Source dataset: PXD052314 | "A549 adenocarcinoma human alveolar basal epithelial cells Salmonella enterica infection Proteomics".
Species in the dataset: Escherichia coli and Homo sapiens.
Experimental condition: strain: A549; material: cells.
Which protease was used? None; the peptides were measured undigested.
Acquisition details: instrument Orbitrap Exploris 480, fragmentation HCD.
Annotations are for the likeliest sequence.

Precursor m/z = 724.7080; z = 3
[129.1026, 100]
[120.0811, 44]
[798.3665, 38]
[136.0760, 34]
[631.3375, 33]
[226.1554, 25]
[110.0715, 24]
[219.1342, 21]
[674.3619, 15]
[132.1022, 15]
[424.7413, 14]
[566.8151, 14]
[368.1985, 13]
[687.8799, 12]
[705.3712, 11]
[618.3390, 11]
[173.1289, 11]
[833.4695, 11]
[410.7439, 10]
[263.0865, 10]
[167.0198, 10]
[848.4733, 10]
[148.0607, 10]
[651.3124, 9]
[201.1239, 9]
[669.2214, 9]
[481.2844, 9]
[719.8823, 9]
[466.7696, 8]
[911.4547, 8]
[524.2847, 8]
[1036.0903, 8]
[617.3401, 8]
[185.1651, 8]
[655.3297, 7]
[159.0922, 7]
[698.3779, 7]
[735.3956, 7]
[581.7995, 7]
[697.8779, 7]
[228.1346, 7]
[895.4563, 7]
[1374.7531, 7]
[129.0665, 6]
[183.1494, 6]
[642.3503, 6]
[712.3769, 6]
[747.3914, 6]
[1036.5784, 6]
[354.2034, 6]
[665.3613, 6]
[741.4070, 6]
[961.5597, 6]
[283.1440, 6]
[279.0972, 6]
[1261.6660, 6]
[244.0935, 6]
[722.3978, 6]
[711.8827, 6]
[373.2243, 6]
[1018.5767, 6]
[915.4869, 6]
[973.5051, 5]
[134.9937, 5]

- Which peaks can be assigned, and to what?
  148.06 -> y1+, 263.09 -> y2+, 798.37 -> y6+, 911.45 -> y7+, 915.49 -> y15++, 129.07 -> b2+, 228.13 -> b3+, 735.40 -> b7+, 368.20 -> b7++, 848.47 -> b8+, 424.74 -> b8++, 961.56 -> b9+, 481.28 -> b9++, 1018.58 -> b10+, 566.82 -> b11++, 1261.67 -> b12+, 631.34 -> b12++, 1374.75 -> b13+, 687.88 -> b13++, 226.16 -> internal PK, 244.09 -> internal NE, 279.10 -> internal YD, 373.22 -> internal PKF, 651.31 -> internal PKFYD, 110.07 -> immonium H, 120.08 -> immonium F, 136.08 -> immonium Y

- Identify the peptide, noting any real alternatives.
  AGVDHRVILGNELPKFYDE (confidence 99%)